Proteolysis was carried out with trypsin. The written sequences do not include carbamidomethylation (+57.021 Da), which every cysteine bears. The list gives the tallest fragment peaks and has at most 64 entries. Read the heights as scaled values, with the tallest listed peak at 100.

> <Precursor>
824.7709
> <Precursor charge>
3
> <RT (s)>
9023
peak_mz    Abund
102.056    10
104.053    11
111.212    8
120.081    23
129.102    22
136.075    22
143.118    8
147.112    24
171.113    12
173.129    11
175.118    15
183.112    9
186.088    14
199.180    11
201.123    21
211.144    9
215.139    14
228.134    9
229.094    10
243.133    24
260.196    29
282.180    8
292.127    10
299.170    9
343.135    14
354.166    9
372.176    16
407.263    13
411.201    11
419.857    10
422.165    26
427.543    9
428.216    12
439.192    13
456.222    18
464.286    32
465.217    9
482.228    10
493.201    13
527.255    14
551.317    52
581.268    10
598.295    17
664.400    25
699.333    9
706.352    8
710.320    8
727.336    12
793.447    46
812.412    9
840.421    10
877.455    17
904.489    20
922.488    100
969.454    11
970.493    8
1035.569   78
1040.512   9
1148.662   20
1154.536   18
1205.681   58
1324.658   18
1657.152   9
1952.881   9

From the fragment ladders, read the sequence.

Precursor at m/z 824.7709 and 3+, hence neutral mass 2471.291 Da.

y ions, from the C-terminus, starting at water plus a proton (19.018):
y1 147.112: +128.094 = K
y2 260.196: +113.084 = L/I
y3 407.263: +147.067 = F
y4 464.286: +57.023 = G
y5 551.317: +87.031 = S
y6 664.400: +113.083 = L/I
y7 793.447: +129.047 = E
y8 922.488: +129.041 = E
y9 1035.569: +113.081 = L/I
y10 1148.662: +113.093 = L/I
y11 1205.681: +57.019 = G
Whole peptide (MH+) minus the last y ion: 1266.62 = a gap that this step does not resolve

b series, read from the N-terminus, beginning at a proton (1.007):
b 229.094: +228.087 = a gap that could be M + P, or N + N
b 343.135: +114.041 = N
b 456.222: +113.087 = L/I
b 527.255: +71.033 = A
b 598.295: +71.040 = A
b 727.336: +129.041 = E
b 840.421: +113.085 = L/I
b 969.454: +129.033 = E
b 1154.536: +185.082 = a gap that could be A + N, or G + Q
b 1324.658: +170.122 = a gap that could be A + V, or G + L/I

Joining the ladders at b 1154.536 and y 1205.681: 113.09 = L/I

From these steps alone: (228.087 Da)NLAAELE(185.082 Da)LGLLEELSGFLK. Read L as L or I.

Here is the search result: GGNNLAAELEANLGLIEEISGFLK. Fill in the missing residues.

GGN weighs 228.086, for the gap of 228.087.
AN weighs 185.080, for the gap of 185.082.
Its calculated mass is 2471.291 Da, and the precursor gives 2471.291.

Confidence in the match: 99%
Ions assigned:
102.06: immonium E
120.08: immonium F
129.10: y1-H2O
143.12: int LG-CO
147.11: y1
171.11: int LG
173.13: int IS-CO
183.11: int IS-H2O
186.09: int AN
201.12: int IS
215.14: int EL-CO
228.13: int NL
229.09: b3
243.13: int EL
260.20: y2
292.13: int SGF
299.17: int NLA
343.14: b4
354.17: int ELE-H2O
372.18: int ELE
407.26: y3
428.22: int LEAN
439.19: b5-NH3
456.22: b5
464.29: y4
527.26: b6
551.32: y5
581.27: b7-NH3
598.30: b7
664.40: y6
710.32: b8-NH3
727.34: b8
793.45: y7
840.42: b9
904.49: y8-H2O
922.49: y8
969.45: b10
1035.57: y9
1040.51: b11
1148.66: y10
1154.54: b12
1205.68: y11
1324.66: b14